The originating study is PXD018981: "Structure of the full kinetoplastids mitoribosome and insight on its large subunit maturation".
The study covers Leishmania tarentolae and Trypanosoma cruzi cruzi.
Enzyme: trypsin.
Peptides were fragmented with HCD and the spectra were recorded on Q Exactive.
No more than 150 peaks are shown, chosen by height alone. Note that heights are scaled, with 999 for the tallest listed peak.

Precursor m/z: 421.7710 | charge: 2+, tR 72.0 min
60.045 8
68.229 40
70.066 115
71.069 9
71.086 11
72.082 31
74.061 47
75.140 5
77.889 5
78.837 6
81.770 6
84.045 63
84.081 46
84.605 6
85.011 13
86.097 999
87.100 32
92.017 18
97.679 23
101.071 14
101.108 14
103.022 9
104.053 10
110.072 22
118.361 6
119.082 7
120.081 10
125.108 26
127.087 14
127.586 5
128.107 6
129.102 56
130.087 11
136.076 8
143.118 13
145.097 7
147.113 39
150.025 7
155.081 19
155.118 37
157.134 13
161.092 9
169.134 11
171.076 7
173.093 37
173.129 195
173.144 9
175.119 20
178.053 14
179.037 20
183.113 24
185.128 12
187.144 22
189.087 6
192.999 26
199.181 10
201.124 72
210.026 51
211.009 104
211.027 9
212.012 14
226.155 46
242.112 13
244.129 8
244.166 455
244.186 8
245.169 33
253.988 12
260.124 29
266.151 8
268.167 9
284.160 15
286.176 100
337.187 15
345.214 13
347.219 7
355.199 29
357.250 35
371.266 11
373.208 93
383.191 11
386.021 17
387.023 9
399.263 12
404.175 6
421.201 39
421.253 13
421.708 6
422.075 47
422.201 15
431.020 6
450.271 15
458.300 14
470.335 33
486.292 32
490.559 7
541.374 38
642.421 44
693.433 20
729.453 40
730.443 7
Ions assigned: 86.10 immonium L/I, 244.17 y2, 173.13 a2, 70.07 immonium P, 286.18 internal TAL, 373.21 b4, 201.12 b2, 129.10 y1-H2O, 74.06 immonium T, 226.16 y2-H2O, 84.08 immonium K-NH3, 642.42 y6, 729.45 y7, 147.11 y1, 541.37 y5, 173.09 internal TA, 357.25 y3, 470.34 y4, 245.17 y2 iso1, 87.10 immonium L/I iso1, 486.29 b5, 260.12 internal STA, 355.20 b4-H2O, 183.11 b2-H2O, 155.08 internal TA-H2O, 284.16 b3-H2O, 101.11 immonium K, 458.30 a5, 345.21 a4, 242.11 internal STA-H2O, 157.13 internal AL-CO, 399.26 internal TALI, 185.13 internal AL, 130.09 y1-NH3, 268.17 internal TAL-H2O, 71.07 immonium P iso1, 161.09 internal ST-CO, 60.05 immonium S, 145.10 internal TA-CO, 171.08 internal ST-H2O, 189.09 internal ST
Rank 1: LSTALIPK
Certainty: 99%
Lower-ranked matches: nothing close
PTMs: none
Monoisotopic mass: 841.5273 Da
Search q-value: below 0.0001
Taxon: Leishmania tarentolae
Measured neutral mass: 841.527 Da